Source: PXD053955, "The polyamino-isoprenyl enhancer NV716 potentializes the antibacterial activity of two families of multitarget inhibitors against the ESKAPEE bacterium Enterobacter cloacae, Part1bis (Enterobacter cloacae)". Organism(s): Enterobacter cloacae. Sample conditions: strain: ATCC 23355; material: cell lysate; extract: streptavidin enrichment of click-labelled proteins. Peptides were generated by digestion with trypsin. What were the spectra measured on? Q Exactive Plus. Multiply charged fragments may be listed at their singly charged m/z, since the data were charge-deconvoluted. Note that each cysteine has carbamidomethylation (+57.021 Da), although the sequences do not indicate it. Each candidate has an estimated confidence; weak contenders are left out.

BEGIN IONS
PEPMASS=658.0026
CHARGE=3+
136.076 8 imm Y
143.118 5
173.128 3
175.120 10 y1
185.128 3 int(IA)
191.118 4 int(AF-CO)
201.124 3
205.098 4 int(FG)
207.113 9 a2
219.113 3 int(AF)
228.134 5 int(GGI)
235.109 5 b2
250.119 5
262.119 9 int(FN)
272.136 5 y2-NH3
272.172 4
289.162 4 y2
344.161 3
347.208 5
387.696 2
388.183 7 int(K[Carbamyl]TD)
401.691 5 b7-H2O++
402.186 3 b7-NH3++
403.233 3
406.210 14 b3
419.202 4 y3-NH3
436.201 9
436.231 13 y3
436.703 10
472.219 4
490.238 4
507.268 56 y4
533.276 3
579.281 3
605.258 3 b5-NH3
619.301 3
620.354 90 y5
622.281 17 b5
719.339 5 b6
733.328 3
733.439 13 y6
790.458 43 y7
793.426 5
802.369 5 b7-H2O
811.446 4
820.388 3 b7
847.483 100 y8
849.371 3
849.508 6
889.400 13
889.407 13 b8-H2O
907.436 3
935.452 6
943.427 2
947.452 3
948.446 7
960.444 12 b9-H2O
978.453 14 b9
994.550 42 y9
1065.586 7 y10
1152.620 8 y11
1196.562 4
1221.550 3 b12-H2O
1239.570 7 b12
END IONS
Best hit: AYK[Carbamyl]TDPTSAFGGIIAFNR
ID confidence: 85%
Close rivals: none found
Elemental formula: C89H134N24O27 | Share of listed intensity explained: 81% | Bonds covered: 15 of 17 | Observed mass: 1970.986 Da | Order taken from the database: A1-Y2, T4-D5